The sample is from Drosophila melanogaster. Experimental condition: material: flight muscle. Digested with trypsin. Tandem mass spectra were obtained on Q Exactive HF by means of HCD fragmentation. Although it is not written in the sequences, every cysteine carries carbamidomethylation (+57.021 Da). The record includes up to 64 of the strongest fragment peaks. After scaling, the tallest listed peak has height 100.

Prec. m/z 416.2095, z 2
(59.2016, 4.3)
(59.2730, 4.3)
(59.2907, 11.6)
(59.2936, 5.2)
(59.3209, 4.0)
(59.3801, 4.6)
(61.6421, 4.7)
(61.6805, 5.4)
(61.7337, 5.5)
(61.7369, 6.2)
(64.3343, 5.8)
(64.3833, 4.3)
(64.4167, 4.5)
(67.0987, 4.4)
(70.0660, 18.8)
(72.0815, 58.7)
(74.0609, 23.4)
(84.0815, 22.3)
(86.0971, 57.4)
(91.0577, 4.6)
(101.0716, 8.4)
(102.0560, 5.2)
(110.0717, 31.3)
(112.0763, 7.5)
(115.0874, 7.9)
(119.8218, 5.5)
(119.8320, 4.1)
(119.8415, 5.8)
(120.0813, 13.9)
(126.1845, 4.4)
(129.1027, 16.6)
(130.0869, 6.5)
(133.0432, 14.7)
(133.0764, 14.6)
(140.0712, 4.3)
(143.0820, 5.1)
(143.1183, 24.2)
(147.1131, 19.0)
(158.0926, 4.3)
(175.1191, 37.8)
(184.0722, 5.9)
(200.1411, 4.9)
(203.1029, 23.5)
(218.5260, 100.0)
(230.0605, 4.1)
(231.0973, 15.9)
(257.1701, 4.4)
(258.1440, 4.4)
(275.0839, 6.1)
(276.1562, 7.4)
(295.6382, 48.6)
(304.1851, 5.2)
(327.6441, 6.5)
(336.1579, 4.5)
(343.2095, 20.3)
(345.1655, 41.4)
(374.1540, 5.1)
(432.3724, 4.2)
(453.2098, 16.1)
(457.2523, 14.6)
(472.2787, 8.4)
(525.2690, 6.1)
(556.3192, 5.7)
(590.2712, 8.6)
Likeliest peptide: TEEPVEK (80%); else something else (20%)
Measured neutral mass: 830.404 Da
Peaks accounted for:
(59.2016, 4.3) "?"
(59.2730, 4.3) "?"
(59.2907, 11.6) "?"
(59.2936, 5.2) "?"
(59.3209, 4.0) "?"
(59.3801, 4.6) "?"
(61.6421, 4.7) "?"
(61.6805, 5.4) "?"
(61.7337, 5.5) "?"
(61.7369, 6.2) "?"
(64.3343, 5.8) "?"
(64.3833, 4.3) "?"
(64.4167, 4.5) "?"
(67.0987, 4.4) "?"
(70.0660, 18.8) "imm. P"
(72.0815, 58.7) "imm. V"
(74.0609, 23.4) "a_1"
(84.0815, 22.3) "imm. K-NH3"
(86.0971, 57.4) "?"
(91.0577, 4.6) "?"
(101.0716, 8.4) "?"
(102.0560, 5.2) "imm. E"
(110.0717, 31.3) "?"
(112.0763, 7.5) "?"
(115.0874, 7.9) "?"
(119.8218, 5.5) "?"
(119.8320, 4.1) "?"
(119.8415, 5.8) "?"
(120.0813, 13.9) "?"
(126.1845, 4.4) "?"
(129.1027, 16.6) "y_1-H2O"
(130.0869, 6.5) "y_1-NH3"
(133.0432, 14.7) "?"
(133.0764, 14.6) "?"
(140.0712, 4.3) "?"
(143.0820, 5.1) "?"
(143.1183, 24.2) "?"
(147.1131, 19.0) "y_1"
(158.0926, 4.3) "?"
(175.1191, 37.8) "?"
(184.0722, 5.9) "?"
(200.1411, 4.9) "?"
(203.1029, 23.5) "a_2"
(218.5260, 100.0) "?"
(230.0605, 4.1) "?"
(231.0973, 15.9) "b_2"
(257.1701, 4.4) "?"
(258.1440, 4.4) "y_2-H2O"
(275.0839, 6.1) "?"
(276.1562, 7.4) "y_2"
(295.6382, 48.6) "?"
(304.1851, 5.2) "?"
(327.6441, 6.5) "?"
(336.1579, 4.5) "?"
(343.2095, 20.3) "?"
(345.1655, 41.4) "?"
(374.1540, 5.1) "?"
(432.3724, 4.2) "?"
(453.2098, 16.1) "?"
(457.2523, 14.6) "?"
(472.2787, 8.4) "y_4"
(525.2690, 6.1) "?"
(556.3192, 5.7) "?"
(590.2712, 8.6) "?"